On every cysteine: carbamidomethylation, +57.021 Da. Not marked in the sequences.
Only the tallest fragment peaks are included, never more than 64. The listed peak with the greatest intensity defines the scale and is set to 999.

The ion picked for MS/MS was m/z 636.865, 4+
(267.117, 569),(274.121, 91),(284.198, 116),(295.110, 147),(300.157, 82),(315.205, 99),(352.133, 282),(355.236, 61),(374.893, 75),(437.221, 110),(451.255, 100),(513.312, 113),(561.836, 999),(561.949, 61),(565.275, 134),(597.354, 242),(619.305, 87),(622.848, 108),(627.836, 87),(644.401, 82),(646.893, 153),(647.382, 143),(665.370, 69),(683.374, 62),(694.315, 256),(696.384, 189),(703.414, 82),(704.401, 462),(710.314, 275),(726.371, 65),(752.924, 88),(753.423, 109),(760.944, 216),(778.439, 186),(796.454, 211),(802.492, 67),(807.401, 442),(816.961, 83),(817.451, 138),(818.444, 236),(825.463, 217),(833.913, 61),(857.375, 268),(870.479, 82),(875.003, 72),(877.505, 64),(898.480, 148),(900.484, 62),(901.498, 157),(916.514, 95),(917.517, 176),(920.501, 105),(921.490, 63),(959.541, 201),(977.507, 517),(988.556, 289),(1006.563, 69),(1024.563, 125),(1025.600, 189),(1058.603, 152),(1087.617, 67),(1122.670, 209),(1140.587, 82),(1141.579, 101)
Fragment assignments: {"y10+++": 374.893, "y9++": 513.312, "y10++": 561.836, "y11++": 597.354, "y12++": 646.893, "b7-H2O": 665.370, "b7": 683.374, "y13++": 704.401, "y14++": 760.944, "b8-H2O": 778.439, "b8": 796.454, "y15-NH3++": 816.961, "y15++": 825.463, "y16++": 875.003, "b9-H2O": 877.505, "b10-H2O": 1006.563, "b10": 1024.563, "y9": 1025.600, "y10": 1122.670}
Plausible peptides:
* EAGKPLSIVELDVAPPQKGEVLVR: 90%
Modified residues: none; Elemental formula: C114H194N30O35; Bonds covered: 9 of 23; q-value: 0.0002; Source protein: S-(hydroxymethyl)glutathione dehydrogenase (MXAN_7094, Q1CWL6); Cleavage: one end was not made by the enzyme; Residues the ladder does not order: E1-S7, P16-R24

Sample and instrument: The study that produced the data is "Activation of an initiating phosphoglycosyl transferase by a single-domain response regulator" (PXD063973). The material is from Myxococcus xanthus DK 1622. The proteins had been digested by trypsin. The fragmentation method was HCD, and the measurements were made on Orbitrap Exploris 480.